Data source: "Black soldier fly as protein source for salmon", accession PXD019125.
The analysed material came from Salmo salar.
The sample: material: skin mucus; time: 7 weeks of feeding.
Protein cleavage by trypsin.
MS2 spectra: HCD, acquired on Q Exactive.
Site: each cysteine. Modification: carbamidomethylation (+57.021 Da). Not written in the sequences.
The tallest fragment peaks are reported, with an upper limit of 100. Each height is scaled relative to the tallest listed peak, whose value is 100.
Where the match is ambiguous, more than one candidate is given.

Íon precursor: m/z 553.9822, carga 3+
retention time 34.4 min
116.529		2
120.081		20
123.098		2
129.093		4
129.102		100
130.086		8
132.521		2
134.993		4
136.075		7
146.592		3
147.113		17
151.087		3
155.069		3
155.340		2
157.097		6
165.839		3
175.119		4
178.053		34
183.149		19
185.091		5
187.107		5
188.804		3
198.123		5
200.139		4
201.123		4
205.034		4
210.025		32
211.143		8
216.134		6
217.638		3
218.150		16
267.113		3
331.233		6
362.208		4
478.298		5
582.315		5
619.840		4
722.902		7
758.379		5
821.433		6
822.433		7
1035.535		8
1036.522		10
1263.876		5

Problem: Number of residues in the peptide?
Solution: 15 residues in total.

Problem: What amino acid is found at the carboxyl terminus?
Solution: Lysine, i.e. K.

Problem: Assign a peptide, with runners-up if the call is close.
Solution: KSPIAKDVDLDFLAK
Conf.: confident, 99%

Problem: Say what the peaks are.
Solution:
- y1 +K, 147.113
- y2 +A, 218.150
- y3 +L, 331.233
- y4 +F, 478.298
- y7 +DLD, 821.433
- y9 +DV, 1035.535
- y10++ +K, 582.315
- y13++ +PIA, 722.902
- b2 +KS, 216.134
- b3++ +P, 157.097
- y1-H2O, 129.102
- y1-NH3, 130.086
- y2-H2O, 200.139
- y2-NH3, 201.123
- b2-H2O, 198.123
- b7-NH3++, 362.208
- immonium F, 120.081

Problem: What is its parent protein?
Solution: Transitional endoplasmic reticulum ATPase (LOC106562928, A0A1S3KXY0), residues 689 to 703 (shared; other genes: 1).

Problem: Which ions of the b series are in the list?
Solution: b2 and b3.

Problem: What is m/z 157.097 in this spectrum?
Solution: m/z 157.097 is identified as b3++, representing the first 3 residues (KSP), charge 2+.

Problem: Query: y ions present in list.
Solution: y1, y2, y3, y4, y7, y9, y10 and y13.